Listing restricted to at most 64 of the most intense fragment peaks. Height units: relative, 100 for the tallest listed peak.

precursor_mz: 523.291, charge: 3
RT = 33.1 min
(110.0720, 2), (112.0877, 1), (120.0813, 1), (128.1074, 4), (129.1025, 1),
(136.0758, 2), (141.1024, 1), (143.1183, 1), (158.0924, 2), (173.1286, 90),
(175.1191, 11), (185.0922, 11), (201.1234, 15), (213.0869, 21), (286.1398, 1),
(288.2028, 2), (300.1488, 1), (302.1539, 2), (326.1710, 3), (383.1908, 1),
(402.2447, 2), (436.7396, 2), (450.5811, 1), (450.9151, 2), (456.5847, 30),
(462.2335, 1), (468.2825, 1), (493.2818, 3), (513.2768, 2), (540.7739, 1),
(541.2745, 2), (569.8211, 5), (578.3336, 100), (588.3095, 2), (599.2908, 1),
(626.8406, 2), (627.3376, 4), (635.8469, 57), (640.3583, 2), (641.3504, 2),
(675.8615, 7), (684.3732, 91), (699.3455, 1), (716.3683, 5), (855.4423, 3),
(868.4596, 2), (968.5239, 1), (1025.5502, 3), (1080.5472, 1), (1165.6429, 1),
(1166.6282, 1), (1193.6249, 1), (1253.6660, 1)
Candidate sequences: {"SLPDLGLRQE[+57.0215]NIR": "very likely"}
Formula: C66H114N22O22 | Calculated mass: 1566.8478 Da | Share of listed intensity explained: 93% | Backbone bonds with an ion: 10 of 12
Annotated peaks:
- 578.3336: y9^2+
- 684.3732: y11^2+
- 173.1286: a2
- 635.8469: y10^2+
- 456.5847: y11^3+
- 213.0869: int. PD
- 201.1234: b2
- 185.0922: int. PD-28
- 175.1191: y1
- 675.8615: y11-17^2+
- 716.3683: y5
- 569.8211: y9-17^2+
- 627.3376: y10-17^2+
- 1025.5502: y8-17
- 855.4423: y6-17
- 326.1710: int. LPD
- 493.2818: y7^2+
- 436.7396: y6^2+
- 626.8406: y10-18^2+
- 588.3095: y4
- 402.2447: y3
- 158.0924: y1-17
- 513.2768: y8-17^2+
- 288.2028: y2
- 383.1908: int. PDLG
- 1253.6660: y10-17
- 699.3455: y5-17
- 112.0877: R-17 immonium
- 286.1398: int. DLG
- 968.5239: y7-17

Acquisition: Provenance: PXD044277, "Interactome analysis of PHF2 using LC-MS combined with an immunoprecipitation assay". Organism of origin: Homo sapiens. The digesting enzyme was trypsin. Instrument: Q Exactive (fragmentation by HCD).